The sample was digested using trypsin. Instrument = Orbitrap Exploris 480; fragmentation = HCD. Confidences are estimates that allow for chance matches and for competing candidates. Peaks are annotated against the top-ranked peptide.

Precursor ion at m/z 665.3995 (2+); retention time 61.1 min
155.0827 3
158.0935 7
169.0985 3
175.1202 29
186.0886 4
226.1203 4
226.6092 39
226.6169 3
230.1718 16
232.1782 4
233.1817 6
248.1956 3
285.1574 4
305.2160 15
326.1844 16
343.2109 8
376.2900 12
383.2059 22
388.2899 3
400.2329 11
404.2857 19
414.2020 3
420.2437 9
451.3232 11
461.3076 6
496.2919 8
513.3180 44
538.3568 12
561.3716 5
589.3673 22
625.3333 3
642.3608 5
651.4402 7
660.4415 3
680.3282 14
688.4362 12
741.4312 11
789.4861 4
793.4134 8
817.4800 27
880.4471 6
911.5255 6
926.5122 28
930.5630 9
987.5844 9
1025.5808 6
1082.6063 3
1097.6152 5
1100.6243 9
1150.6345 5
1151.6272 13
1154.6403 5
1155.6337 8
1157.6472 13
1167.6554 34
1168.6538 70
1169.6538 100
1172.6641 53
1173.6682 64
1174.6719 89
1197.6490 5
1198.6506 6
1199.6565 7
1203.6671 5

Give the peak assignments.
ion	m/z
y1-NH3	158.09
y1	175.12
internal GPA	226.12
internal GQV	285.16
cleaved tag	305.22
y3-NH3	326.18
y3	343.21
a1	376.29
y4-NH3	383.21
y4	400.23
b1	404.29
internal GQVE	414.20
b2	461.31
y5-NH3	496.29
y5	513.32
a3	561.37
b3	589.37
y6-NH3	625.33
y6	642.36
a4	660.44
b4	688.44
y7	741.43
a5	789.49
b5	817.48
y9	926.51
b6	930.56
b7	987.58

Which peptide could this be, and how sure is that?
[TMTpro]-VGQVELGPAR
Match confidence: secure, 99%

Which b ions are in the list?
b1, b2, b3, b4, b5, b6 and b7.